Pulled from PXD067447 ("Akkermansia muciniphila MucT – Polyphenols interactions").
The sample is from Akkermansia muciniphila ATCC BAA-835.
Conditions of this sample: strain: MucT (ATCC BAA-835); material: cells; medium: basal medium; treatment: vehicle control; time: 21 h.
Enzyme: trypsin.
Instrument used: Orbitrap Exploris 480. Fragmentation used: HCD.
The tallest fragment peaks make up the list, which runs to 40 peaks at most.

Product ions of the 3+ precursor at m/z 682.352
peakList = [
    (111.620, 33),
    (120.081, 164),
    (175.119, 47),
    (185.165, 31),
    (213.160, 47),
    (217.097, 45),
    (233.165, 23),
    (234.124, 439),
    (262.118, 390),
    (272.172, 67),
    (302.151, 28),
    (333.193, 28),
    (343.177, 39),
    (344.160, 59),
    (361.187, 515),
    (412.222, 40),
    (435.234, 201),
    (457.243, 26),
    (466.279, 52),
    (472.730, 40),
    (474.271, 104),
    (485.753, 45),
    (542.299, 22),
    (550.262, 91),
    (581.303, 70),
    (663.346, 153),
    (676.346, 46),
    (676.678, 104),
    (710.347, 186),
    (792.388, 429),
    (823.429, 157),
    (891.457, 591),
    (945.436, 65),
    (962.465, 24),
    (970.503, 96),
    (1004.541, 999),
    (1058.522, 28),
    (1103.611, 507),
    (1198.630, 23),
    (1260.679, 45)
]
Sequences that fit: {"QGFSKDLADLFLEDYKR": "very high, 99%"}
Share of listed intensity explained: 20%
Bonds covered: 8 of 16
From protein: Glutamate decarboxylase (Amuc_0372, B2UN99)
Location: 425-441
Taxon: Akkermansia muciniphila
Ion assignments:
710.347: y5
120.081: imm(F)
823.429: y6
676.678: parent-NH3 3+
970.503: y7
581.303: y4
945.436: b9-NH3
466.279: y3
175.119: y1
676.346: parent-H2O 3+
485.753: y7 2+
412.222: y6 2+
472.730: b9-H2O 2+
1058.522: b10-NH3
962.465: b9
1198.630: y9
542.299: y8 2+
Another precursor seems to contribute: NFVLVELDYPR (2+, m/z 682.87): b2 262.118, y2 272.172, b3 361.187, y3 435.234, b4 474.271, y4 550.262, y5 663.346, y6 792.388, y7 891.457, y8 1004.541, y9 1103.611